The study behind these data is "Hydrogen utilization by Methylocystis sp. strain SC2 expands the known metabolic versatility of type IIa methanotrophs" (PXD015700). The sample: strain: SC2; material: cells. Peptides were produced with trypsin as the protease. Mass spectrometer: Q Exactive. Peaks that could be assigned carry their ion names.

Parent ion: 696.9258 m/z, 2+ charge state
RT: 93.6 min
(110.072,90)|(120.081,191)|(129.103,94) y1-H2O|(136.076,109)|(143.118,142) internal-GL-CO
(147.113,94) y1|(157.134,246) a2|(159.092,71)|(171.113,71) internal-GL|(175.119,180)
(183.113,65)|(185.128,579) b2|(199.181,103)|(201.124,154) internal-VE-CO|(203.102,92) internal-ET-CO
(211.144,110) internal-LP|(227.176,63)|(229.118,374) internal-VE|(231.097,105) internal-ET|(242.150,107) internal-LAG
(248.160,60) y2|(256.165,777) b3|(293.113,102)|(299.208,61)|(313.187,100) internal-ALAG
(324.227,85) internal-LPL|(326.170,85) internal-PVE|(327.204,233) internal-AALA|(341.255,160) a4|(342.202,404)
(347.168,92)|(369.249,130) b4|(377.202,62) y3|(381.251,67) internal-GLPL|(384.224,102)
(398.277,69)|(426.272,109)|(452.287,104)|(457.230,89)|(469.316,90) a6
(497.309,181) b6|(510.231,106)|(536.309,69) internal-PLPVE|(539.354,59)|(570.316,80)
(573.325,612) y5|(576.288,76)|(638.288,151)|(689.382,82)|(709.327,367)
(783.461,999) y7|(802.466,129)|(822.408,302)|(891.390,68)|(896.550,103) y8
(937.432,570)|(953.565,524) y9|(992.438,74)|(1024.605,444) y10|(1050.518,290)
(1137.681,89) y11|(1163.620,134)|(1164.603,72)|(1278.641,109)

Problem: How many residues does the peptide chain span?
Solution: Residues: 14.

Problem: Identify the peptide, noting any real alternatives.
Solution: LAALAGLPLPVETK, 0.99

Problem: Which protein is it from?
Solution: DNA primase (dnaG, A0A3G8M0K9, Methylocystis rosea), residues 87 to 100.